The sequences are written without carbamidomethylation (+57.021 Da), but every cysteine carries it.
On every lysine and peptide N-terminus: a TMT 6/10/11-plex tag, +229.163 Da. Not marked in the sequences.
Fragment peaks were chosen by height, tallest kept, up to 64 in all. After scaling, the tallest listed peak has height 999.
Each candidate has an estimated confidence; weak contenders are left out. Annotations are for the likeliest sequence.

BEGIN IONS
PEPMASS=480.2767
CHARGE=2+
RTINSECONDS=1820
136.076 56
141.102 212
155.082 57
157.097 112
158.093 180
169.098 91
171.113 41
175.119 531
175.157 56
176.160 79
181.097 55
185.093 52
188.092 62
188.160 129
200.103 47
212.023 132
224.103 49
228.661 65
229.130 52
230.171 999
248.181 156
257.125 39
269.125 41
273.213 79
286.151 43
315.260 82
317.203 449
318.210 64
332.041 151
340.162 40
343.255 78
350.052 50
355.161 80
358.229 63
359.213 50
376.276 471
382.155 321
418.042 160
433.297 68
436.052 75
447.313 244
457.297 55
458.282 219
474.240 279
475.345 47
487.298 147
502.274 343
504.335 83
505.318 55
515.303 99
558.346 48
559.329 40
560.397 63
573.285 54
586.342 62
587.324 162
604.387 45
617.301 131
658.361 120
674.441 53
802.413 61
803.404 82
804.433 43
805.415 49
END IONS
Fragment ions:
| m/z | ion |
|---|---|
| 175.119 | y1 +R |
| 502.274 | y5 |
| 617.301 | y6 +N[+0.9840] |
| 343.255 | b1 +L |
| 458.282 | b2 +N[+0.9840] |
| 515.303 | b3 +G |
| 586.342 | b4 +A |
| 158.093 | y1-NH3 |
| 229.130 | y2-NH3 |
| 315.260 | a1 |
| 558.346 | a4 |
| 257.125 | int. GAQ |
| 230.171 | tag ion |
Best hit: LN[+0.9840]GAQAR
Reliability: about even, 55%
Other candidates: LDAQGAR, about even, 40%
Neutral mass: 958.539 Da

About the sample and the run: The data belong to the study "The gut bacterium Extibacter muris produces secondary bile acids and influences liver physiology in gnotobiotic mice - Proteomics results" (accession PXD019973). Sample: Mus musculus. Recorded for this sample: material: liver. For digestion, trypsin was used. MS used: Q Exactive HF.